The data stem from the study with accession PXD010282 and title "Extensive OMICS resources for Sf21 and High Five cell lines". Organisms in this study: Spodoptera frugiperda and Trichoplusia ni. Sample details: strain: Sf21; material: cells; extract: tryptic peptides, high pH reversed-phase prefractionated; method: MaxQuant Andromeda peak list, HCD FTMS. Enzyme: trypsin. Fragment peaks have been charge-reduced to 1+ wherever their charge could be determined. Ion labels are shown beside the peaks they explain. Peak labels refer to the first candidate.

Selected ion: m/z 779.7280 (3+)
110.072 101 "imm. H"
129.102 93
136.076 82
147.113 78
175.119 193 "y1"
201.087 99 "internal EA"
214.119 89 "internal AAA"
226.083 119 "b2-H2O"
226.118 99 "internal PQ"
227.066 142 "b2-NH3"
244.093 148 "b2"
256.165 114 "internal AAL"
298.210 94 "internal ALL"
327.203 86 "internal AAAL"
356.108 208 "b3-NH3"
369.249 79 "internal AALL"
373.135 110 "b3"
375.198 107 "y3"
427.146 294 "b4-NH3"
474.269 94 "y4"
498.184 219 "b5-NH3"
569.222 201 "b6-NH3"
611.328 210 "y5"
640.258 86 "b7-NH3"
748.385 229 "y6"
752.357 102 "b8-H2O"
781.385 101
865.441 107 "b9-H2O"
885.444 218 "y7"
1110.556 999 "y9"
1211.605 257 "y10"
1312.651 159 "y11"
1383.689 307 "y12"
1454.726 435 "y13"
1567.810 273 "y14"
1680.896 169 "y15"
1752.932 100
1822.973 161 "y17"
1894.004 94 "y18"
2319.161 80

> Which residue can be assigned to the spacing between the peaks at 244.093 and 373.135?
gap=129.042; residue=glutamate (E); residue mass=129.043

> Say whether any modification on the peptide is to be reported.
No, nothing to report.

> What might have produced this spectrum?
QDEAAAALLAATTPQHHHVAER - 0.99

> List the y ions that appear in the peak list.
y1, y3, y4, y5, y6, y7, y9, y10, y11, y12, y13, y14, y15, y17 and y18.

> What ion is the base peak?
m/z 1110.556 = y9; the last 9 residues (PQHHHVAER), charge 1+.

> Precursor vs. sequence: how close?
Calc. m/z 779.7280, error 0.0 ppm.

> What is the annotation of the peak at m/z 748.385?
Ion y6 is the peak at m/z 748.385: the last 6 residues (HHVAER), charge 1+.